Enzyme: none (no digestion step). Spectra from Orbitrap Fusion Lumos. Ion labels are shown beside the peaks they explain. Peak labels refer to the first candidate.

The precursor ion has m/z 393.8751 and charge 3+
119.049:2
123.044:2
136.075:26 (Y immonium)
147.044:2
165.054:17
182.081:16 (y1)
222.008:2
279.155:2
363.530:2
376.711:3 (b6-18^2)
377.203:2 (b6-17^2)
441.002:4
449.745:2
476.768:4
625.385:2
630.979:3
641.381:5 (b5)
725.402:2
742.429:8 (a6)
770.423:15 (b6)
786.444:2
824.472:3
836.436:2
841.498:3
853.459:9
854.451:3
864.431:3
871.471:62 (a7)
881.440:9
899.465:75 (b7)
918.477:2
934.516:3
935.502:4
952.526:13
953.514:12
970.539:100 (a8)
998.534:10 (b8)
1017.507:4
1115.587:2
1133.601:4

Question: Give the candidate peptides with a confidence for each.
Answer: EARRKEEVY, probability 0.99

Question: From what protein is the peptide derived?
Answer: Coiled-coil domain-containing protein 22 (CCDC22, O60826, Homo sapiens), residues 466 to 474.

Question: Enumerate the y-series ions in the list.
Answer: y1.

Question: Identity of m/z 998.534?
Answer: m/z 998.534 is b8: the first 8 residues (EARRKEEV), charge 1+.